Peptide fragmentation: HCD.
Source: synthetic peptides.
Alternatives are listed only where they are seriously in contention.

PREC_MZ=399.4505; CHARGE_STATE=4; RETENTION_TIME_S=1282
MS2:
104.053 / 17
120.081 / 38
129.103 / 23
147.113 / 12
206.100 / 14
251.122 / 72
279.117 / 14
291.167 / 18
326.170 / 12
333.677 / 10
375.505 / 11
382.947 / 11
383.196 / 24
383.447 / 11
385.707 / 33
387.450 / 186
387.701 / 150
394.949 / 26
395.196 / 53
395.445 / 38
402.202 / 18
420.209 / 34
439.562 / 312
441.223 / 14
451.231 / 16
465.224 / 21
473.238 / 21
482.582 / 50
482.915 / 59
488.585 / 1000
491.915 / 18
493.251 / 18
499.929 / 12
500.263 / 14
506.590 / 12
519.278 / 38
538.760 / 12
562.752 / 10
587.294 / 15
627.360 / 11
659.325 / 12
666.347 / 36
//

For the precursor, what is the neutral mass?
From (m/z − 1.00728) × 4 we get 1593.773 Da.

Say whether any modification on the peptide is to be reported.
No reportable modification.

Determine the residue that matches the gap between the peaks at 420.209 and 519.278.
Observed 99.069, residue mass 99.068, matched to valine (V).

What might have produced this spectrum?
#1 MFTRQAGHFVEGSK: very strong

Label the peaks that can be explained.
Imm-M 104.053
Imm-F 120.081
y1-H2O 129.103
y1 147.113
a2 251.122
b2 279.117
y3 291.167
y6++ 333.677
p-H2O++++ 394.949
p-NH3++++ 395.196
p-NH3++++ isotope 395.445
y7++ 402.202
y4 420.209
y12+++ 439.562
GHFV internal 441.223
b8++ 465.224
y13+++ 488.585
y5 519.278
b9++ 538.760
y6 666.347

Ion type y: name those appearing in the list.
y1, y3, y4, y5, y6, y7, y12 and y13.

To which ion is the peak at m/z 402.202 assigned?
The identity of the m/z 402.202 peak is y7++: the last 7 residues (HFVEGSK), charge 2+.

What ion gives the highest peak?
The annotation at m/z 488.585 is y13+++, which stands for the last 13 residues (FTRQAGHFVEGSK), charge 3+.

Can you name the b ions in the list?
b2, b8 and b9.